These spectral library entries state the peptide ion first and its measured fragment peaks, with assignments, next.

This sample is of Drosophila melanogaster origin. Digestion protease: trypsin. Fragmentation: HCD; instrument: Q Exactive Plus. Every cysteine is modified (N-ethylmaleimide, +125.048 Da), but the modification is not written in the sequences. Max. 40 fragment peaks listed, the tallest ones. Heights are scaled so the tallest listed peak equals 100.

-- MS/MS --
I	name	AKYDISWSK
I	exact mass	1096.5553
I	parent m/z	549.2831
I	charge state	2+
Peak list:
(84.045, 5), (84.081, 24) <imm K-NH3>,
(86.097, 40) <imm L/I>, (101.072, 4),
(101.108, 3) <imm K>, (102.055, 6),
(110.072, 9), (119.049, 4),
(120.081, 6), (129.103, 100) <y1-H2O>,
(130.087, 7) <y1-NH3>, (136.076, 7) <imm Y>,
(143.118, 3), (147.113, 10) <y1>,
(155.118, 7), (157.134, 7),
(173.129, 3) <internal IS-CO>, (175.119, 11),
(183.113, 4) <b2-NH3>, (185.129, 4),
(185.165, 3), (200.140, 19) <b2>,
(201.124, 3) <internal IS>, (234.145, 6) <y2>,
(243.135, 3), (338.182, 3),
(363.203, 3) <b3>, (420.224, 4) <y3>,
(507.259, 6) <y4>, (513.768, 9) <y8 2+>,
(540.316, 17), (620.341, 6) <y5>,
(624.339, 3), (630.358, 5),
(653.642, 3), (735.368, 10) <y6>,
(737.419, 3), (758.348, 3),
(898.431, 37) <y7>, (942.539, 3)
Conf.: confident

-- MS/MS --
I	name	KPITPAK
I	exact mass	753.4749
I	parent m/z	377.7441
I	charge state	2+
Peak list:
(60.045, 2), (63.983, 4),
(69.598, 2), (70.066, 13) <imm P>,
(72.082, 2), (84.045, 4),
(84.081, 100) <imm K-NH3>, (86.097, 7) <imm L/I>,
(101.108, 8) <a1>, (102.055, 5),
(110.072, 7), (129.102, 48) <y1-H2O>,
(130.087, 8) <y1-NH3>, (147.113, 17) <y1>,
(175.119, 2), (183.149, 2) <internal PI-CO>,
(211.144, 3) <internal PI>, (218.150, 2) <y2>,
(226.155, 4) <b2>, (244.165, 3),
(297.192, 2) <y3-H2O>, (312.192, 3) <internal PIT>,
(313.697, 16) <y6 2+>, (315.203, 18) <y3>,
(339.240, 2) <b3>, (356.857, 5),
(357.190, 2), (361.204, 2),
(368.740, 6) <prec-H2O 2+>, (369.232, 23) <prec-NH3 2+>,
(369.717, 13), (400.267, 3),
(416.250, 8) <y4>, (440.287, 3) <b4>,
(480.283, 2) <internal PITPA>, (495.269, 2),
(513.351, 2), (529.335, 5) <y5>,
(608.376, 7) <b6>, (626.388, 38) <y6>
Conf.: confident

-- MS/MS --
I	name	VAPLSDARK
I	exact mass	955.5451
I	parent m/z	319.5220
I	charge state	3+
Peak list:
(70.066, 77) <imm P>, (71.086, 8),
(72.082, 100) <imm V>, (74.061, 17) <y1 2+>,
(81.071, 8), (84.045, 18),
(84.082, 34) <imm K-NH3>, (86.097, 87) <imm L/I>,
(95.086, 10), (97.169, 10),
(98.985, 14), (101.071, 9),
(110.072, 26), (113.097, 7),
(120.081, 36), (129.066, 14),
(129.102, 32) <y1-H2O>, (130.087, 20) <y1-NH3>,
(136.076, 15), (143.118, 49) <a2>,
(147.113, 27) <y1>, (171.113, 23) <b2>,
(175.119, 16), (183.149, 45) <internal PL-CO>,
(187.629, 16) <y3 2+>, (197.129, 27),
(211.144, 11) <internal PL>, (218.150, 7),
(243.900, 19), (244.166, 9),
(262.820, 11) <y7 3+>, (274.860, 8),
(347.188, 8), (347.679, 14),
(374.251, 14) <y3>, (393.727, 32) <y7 2+>,
(429.246, 10) <y8 2+>, (489.279, 7) <y4>,
(576.311, 39) <y5>, (689.393, 15) <y6>
Conf.: confident